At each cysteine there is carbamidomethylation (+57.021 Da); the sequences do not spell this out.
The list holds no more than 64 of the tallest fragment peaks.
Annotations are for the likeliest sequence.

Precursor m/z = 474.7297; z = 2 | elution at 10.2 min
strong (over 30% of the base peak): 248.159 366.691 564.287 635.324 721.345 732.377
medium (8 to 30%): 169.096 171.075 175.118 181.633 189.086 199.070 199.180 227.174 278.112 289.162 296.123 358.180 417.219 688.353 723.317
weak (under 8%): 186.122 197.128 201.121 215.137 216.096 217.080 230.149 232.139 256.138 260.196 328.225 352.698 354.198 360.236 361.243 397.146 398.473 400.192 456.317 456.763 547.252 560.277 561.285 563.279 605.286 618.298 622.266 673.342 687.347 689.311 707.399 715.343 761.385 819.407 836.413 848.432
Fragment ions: 175.12 y1+, 289.16 y2+, 417.22 y3+, 564.29 y4+, 635.32 y5+, 732.38 y6+, 366.69 y6++, 819.41 y7+, 217.08 b2+, 400.19 y3-NH3+, 618.30 y5-NH3+, 358.18 y6-NH3++, 199.07 b2-H2O+, 296.12 b3-H2O+, 189.09 a2+, 169.10 internal PA
Call: ESPAFQNR
How sure: confident
Mods: none
Elemental formula: C40H61N13O14
Calculated monoisotopic mass: 947.4461 Da
Precursor mass error: -1.3 ppm
Backbone bonds with an ion: 7 of 7
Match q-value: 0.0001
Protein match: E3 ubiquitin-protein ligase PIB1 (PIB1, Q06651)
Measured neutral mass: 947.445 Da
Residues the ladder does not order: none

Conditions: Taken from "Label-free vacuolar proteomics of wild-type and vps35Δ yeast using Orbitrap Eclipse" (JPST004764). The sample was taken from Saccharomyces cerevisiae. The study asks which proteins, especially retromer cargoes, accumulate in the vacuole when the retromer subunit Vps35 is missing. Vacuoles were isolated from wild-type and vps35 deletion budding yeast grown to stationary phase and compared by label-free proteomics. The sample: strain: BY4741; material: isolated vacuoles; genotype: vps35 deletion; time: stationary phase. The protease used was trypsin. Note that the data were acquired on Orbitrap Eclipse with HCD fragmentation.